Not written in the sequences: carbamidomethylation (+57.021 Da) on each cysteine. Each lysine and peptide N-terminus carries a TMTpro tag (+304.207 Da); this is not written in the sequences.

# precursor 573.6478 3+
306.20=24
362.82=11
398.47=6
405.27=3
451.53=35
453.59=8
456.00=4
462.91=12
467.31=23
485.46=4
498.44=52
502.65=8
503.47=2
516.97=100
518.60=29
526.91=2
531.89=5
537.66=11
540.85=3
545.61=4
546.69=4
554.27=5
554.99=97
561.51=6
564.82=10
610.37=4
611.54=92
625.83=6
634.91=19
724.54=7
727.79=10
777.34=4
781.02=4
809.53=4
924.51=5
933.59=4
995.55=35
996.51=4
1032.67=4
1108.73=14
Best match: FDEIDAICK
ID confidence: confident
Mods: only the fixed ones; Theoretical neutral mass: 1717.9206 Da; Precursor error: +0.6 ppm; Matched intensity: 59%; Backbone bonds with an ion: 5 of 8; Observed mass: 1717.922 Da; Termini: one end was not made by the enzyme; Order not fixed by the main ion series: F1-I4
Peak identities:
* 306.20 = y2++
* 362.82 = y3++
* 398.47 = y4++
* 405.27 = b4++
* 451.53 = y1
* 456.00 = y5++
* 462.91 = b5++
* 498.44 = b6++
* 554.99 = b7++
* 611.54 = y2
* 724.54 = y3
* 809.53 = b4
* 924.51 = b5
* 995.55 = b6
* 996.51 = b6 isotope
* 1108.73 = b7

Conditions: The analysed material came from Mus musculus. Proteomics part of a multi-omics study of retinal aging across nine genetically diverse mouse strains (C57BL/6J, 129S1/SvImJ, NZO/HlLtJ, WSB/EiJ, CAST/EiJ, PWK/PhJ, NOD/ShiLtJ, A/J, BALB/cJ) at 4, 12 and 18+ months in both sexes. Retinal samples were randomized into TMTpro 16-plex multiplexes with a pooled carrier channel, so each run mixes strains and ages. Experimental condition: material: retina; mixed conditions: nine mouse strains at 4, 12 and 18 months, both sexes, plus pooled carrier channel. The protease here was trypsin. How were the spectra acquired? On Orbitrap Eclipse, using CID. Fragments were measured at unit resolution, so match them within 0.5 m/z.